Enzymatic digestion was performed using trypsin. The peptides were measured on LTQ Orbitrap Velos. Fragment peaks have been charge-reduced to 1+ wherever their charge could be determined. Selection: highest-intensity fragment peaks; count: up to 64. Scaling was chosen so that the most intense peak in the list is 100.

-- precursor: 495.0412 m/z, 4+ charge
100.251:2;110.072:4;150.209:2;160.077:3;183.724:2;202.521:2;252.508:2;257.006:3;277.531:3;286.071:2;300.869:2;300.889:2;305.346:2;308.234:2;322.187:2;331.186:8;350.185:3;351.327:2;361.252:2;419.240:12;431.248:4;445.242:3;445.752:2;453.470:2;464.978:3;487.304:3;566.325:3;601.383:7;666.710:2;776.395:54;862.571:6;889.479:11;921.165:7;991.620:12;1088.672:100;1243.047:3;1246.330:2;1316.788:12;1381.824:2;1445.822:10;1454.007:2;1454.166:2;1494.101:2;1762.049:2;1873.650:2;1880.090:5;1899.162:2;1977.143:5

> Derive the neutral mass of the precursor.
1976.136 Da, calculated as (m/z − 1.00728) × 4.

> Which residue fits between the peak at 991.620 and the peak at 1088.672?
It works out to 97.052, which fits proline (P) (residue mass 97.053).

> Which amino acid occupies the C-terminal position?
Lysine, symbol K.

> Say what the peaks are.
862.571 -> y3; 991.620 -> y4; 1088.672 -> y5; 601.383 -> y6++; 1316.788 -> y7; 1445.822 -> y8; 1880.090 -> y12; 419.240 -> b4; 331.186 -> b6++; 776.395 -> b7; 889.479 -> b8; 445.242 -> b8++; 487.304 -> y2-H2O; 1977.143 -> p; 322.187 -> internal ALH; 110.072 -> imm. H

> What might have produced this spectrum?
PALHIEDLPEK(tmt)EK(tmt) (0.99)

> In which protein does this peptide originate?
Guanine nucleotide-binding protein G(I)/G(S)/G(O) subunit gamma-11 (Gng11, P61953), residues 2 to 14.

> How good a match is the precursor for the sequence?
We calculate m/z 495.0410, so the error is +0.4 ppm.

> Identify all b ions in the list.
b4, b6, b7 and b8.